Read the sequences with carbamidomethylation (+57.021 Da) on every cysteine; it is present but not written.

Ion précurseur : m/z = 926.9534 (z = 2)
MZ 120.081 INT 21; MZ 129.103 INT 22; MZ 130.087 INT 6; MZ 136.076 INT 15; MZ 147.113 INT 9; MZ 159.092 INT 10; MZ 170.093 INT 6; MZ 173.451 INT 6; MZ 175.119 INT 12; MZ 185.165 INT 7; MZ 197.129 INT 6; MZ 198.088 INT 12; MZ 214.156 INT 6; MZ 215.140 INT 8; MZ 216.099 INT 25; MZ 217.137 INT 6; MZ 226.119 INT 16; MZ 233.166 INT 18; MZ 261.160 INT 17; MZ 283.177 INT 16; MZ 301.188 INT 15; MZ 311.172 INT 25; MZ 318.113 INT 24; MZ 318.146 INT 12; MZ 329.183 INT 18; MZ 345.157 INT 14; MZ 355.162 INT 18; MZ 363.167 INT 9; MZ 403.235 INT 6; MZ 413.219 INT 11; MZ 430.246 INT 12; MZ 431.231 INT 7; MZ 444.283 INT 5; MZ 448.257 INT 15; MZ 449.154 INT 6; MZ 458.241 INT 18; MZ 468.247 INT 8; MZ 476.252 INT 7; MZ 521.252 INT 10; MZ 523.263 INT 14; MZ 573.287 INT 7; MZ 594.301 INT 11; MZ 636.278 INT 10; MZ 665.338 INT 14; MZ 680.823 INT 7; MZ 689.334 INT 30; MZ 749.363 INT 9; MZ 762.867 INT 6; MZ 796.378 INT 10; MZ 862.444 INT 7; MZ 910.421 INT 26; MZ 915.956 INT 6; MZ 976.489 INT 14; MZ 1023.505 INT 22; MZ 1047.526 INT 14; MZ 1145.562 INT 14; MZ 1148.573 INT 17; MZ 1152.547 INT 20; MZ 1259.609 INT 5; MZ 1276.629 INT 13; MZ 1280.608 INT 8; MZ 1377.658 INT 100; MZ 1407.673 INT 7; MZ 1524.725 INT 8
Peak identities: 1377.658 y12, 689.334 y12^2, 910.421 y8, 311.172 b4-H2O, 216.099 b3, 1023.505 y9, 120.081 Imm-F, 1152.547 y10, 233.166 int(LF-CO), 458.241 b5-H2O, 329.183 b4, 355.162 int(PQE), 261.160 int(LF), 226.119 int(PQ), 448.257 a5, 301.188 a4, 523.263 y4, 665.338 y6, 198.088 b3-H2O, 175.119 y1, 594.301 y5, 796.378 y7, 1280.608 y11, 1524.725 y13, 215.140 int(TL), 468.247 int(PQEI), 680.823 y12-NH3^2, 476.252 b5, 197.129 int(TL-H2O), 762.867 y13^2, 1259.609 b12
Best candidate: GGTLFPQEINMAASFNR [99%]
Mass error: -0.8 ppm | Matched intensity: 61% | Backbone bonds with an ion: 12 of 16 | Precursor neutral mass: 1851.892 Da

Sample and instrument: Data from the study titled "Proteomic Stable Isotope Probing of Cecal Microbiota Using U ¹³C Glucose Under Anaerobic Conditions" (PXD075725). The protein sample was treated with trypsin for digestion. Fragmentation: HCD; instrument: Orbitrap Fusion Lumos.